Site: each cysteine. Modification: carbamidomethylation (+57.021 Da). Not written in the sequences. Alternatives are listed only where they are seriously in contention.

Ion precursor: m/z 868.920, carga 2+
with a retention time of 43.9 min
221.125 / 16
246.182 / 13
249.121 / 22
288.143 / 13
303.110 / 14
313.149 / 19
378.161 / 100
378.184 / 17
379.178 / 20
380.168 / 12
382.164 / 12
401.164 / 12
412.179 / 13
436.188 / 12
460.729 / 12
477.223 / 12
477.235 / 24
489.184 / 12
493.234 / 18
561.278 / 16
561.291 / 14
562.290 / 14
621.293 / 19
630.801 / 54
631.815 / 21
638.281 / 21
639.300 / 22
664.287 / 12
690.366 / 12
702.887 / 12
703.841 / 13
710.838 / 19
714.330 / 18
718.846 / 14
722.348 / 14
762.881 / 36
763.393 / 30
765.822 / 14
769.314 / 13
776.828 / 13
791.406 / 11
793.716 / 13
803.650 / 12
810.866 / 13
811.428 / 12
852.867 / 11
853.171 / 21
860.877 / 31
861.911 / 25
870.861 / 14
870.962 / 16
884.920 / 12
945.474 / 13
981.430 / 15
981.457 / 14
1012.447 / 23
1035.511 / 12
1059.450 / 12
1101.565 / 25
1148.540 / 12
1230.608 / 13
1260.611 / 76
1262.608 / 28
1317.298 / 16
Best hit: TFEVPEENTAETITR [0.90]
Modified residues: none | Elemental formula: C74H117N19O29 | Monoisotopic mass: 1735.8265 Da | Explained intensity: 26% | Backbone bonds with an ion: 5 of 14 | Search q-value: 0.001 | Protein: E3 SUMO-protein ligase ZBED1 (ZBED1, O96006) | Position in protein: 235-249 | Species: Homo sapiens | Precursor neutral mass: 1735.825 Da | Order not shown by the fragments: T1-F2, P5-N8, A10-R15
Fragment annotation:
221.125 / 16 (a(2))
246.182 / 13 (n/a)
249.121 / 22 (b(2))
288.143 / 13 (n/a)
303.110 / 14 (n/a)
313.149 / 19 (n/a)
378.161 / 100 (b(3))
378.184 / 17 (n/a)
379.178 / 20 (n/a)
380.168 / 12 (n/a)
382.164 / 12 (n/a)
401.164 / 12 (n/a)
412.179 / 13 (n/a)
436.188 / 12 (n/a)
460.729 / 12 (n/a)
477.223 / 12 (n/a)
477.235 / 24 (b(4))
489.184 / 12 (n/a)
493.234 / 18 (n/a)
561.278 / 16 (n/a)
561.291 / 14 (n/a)
562.290 / 14 (n/a)
621.293 / 19 (n/a)
630.801 / 54 (y(11)++)
631.815 / 21 (n/a)
638.281 / 21 (n/a)
639.300 / 22 (n/a)
664.287 / 12 (n/a)
690.366 / 12 (y(6))
702.887 / 12 (n/a)
703.841 / 13 (n/a)
710.838 / 19 (n/a)
714.330 / 18 (n/a)
718.846 / 14 (n/a)
722.348 / 14 (n/a)
762.881 / 36 (n/a)
763.393 / 30 (n/a)
765.822 / 14 (n/a)
769.314 / 13 (n/a)
776.828 / 13 (n/a)
791.406 / 11 (y(7))
793.716 / 13 (n/a)
803.650 / 12 (n/a)
810.866 / 13 (n/a)
811.428 / 12 (n/a)
852.867 / 11 (n/a)
853.171 / 21 (n/a)
860.877 / 31 (n/a)
861.911 / 25 (n/a)
870.861 / 14 (n/a)
870.962 / 16 (n/a)
884.920 / 12 (n/a)
945.474 / 13 (n/a)
981.430 / 15 (n/a)
981.457 / 14 (n/a)
1012.447 / 23 (n/a)
1035.511 / 12 (n/a)
1059.450 / 12 (n/a)
1101.565 / 25 (n/a)
1148.540 / 12 (n/a)
1230.608 / 13 (n/a)
1260.611 / 76 (y(11))
1262.608 / 28 (n/a)
1317.298 / 16 (n/a)

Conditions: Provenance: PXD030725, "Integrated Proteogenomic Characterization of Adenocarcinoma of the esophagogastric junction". Taxonomy: Homo sapiens. Sample conditions: material: esophagogastric junction tissue. Cleavage enzyme: trypsin. Mass spectrometer used: autoflex.